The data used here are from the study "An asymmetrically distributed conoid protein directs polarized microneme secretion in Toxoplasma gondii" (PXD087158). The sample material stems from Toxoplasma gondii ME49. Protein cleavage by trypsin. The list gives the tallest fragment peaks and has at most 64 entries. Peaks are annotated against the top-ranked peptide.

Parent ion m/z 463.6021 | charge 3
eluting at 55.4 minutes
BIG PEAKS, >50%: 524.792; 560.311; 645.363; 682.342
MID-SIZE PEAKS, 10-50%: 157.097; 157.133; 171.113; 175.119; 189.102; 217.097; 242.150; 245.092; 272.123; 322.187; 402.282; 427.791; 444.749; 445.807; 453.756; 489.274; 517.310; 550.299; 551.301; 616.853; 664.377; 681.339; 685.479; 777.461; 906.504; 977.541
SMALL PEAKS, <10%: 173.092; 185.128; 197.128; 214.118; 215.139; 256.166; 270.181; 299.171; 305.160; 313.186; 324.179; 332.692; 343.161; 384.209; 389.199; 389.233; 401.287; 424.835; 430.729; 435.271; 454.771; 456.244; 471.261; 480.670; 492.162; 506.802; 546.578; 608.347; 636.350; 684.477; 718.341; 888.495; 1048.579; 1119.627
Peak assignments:
b2+	157.097
int(LA-CO)	157.133
int(GL)	171.113
y1+	175.119
int(LA)	185.128
int(AAA)	214.118
int(GLA)	242.150
int(LAA)	256.166
b3+	270.181
int(AAE)	272.123
int(GLAA)	313.186
y5-NH3++	324.179
y5++	332.692
int(AAAE)	343.161
y6++	389.233
y3+	402.282
y7-H2O++	444.749
y7++	453.756
y8++	489.274
y4+	517.310
y9++	524.792
y10-H2O++	551.301
y10++	560.311
y11++	616.853
y12++	645.363
y5+	664.377
y6+	777.461
y7-H2O+	888.495
y7+	906.504
y8+	977.541
y9+	1048.579
Best match: VGLAAAEIFDKVR
Match confidence: 0.99
Modifications: none
Molecular formula: C63H105N17O18
Monoisotopic mass: 1387.7823 Da
Error: +1.5 ppm
Share of listed intensity explained: 56%
Bond coverage: 11 of 12
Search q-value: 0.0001
Organism: Toxoplasma gondii